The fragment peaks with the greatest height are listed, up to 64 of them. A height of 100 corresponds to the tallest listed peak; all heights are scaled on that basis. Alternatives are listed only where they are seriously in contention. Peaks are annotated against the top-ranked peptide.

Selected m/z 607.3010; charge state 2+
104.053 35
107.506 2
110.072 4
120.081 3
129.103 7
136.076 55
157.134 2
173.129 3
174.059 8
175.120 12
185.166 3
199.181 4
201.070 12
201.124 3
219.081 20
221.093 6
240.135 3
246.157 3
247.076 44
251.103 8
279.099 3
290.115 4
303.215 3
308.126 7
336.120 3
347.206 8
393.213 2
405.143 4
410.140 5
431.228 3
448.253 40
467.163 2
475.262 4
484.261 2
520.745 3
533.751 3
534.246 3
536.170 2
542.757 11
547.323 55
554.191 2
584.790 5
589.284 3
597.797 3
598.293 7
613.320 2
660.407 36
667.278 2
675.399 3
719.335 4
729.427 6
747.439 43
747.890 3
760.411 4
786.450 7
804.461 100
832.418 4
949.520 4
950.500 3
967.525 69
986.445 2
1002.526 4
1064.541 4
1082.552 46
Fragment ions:
- y8, 804.461
- y9, 967.525
- immonium Y, 136.076
- y5, 547.323
- y10, 1082.552
- b2, 247.076
- y7, 747.439
- y4, 448.253
- y6, 660.407
- immonium M, 104.053
- a2, 219.081
- y1, 175.120
- int DY-CO, 251.103
- y3, 347.206
- y8-H2O, 786.450
- int YGS, 308.126
- precursor-H2O++, 598.293
- int YG, 221.093
- y7-H2O, 729.427
- b3, 410.140
- y9-H2O, 949.520
- y10-H2O, 1064.541
- int YGS-H2O, 290.115
- y9-H2O++, 475.262
- int DY, 279.099
- y2, 246.157
- int SL-CO, 173.129
- y4-NH3, 431.228
- int DYG, 336.120
- int SL, 201.124
- y9-NH3, 950.500
- b5, 554.191
- b4, 467.163
- b6, 667.278
- y9++, 484.261
Potential peptides: {"MDYGSLVTTAR": "99%"}
PTMs: none | Chemical formula: C51H84N14O18S | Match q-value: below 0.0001 | From protein: Nitroreductase family protein (DVU_1617, Q72BL8) | Position in protein: 1-11 | Organism: Nitratidesulfovibrio vulgaris | Neutral mass: 1212.587 Da | Residues the ladder does not order: none

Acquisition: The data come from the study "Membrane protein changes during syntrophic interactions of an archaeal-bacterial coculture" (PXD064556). The study covers Nitratidesulfovibrio vulgaris str. Hildenborough and Methanococcus maripaludis S2. The sample: material: whole cells; medium: CCMA medium, anaerobic, 37 °C; time: stationary phase. The protein sample was treated with trypsin for digestion. For these measurements the instrument was Orbitrap Exploris 480 and fragmentation was done by HCD.